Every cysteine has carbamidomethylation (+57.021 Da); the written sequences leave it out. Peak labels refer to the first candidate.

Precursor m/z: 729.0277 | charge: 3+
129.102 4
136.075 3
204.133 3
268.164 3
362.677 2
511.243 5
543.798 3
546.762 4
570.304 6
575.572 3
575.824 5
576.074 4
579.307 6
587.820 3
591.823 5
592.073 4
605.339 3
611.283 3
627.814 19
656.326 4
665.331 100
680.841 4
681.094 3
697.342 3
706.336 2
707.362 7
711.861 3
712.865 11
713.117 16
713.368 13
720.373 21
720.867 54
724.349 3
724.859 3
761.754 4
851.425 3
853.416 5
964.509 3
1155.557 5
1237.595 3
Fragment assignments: {"b9++": 511.243, "y1-H2O+": 129.102, "b10++": 546.762, "y7+": 851.425, "b6+": 724.349, "y8+": 964.509, "imm. Y": 136.075, "b11++": 611.283, "b6++": 362.677, "b6-H2O+": 706.336}
What it could be:
  [Carbamyl]-THRGQTPAEAELNYLENAK (confidence 30%)
  anything else (confidence 70%)

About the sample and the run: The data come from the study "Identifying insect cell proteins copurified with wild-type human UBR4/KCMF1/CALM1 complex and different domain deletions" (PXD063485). Source organism: Trichoplusia ni. Experimental condition: strain: High Five cells; material: purified recombinant human UBR4/KCMF1/CALM1 complex with copurified insect proteins; extract: HisTrap affinity and size-exclusion purification. Digestion of the proteins employed trypsin. MS2 spectra: HCD, acquired on Orbitrap Exploris 480.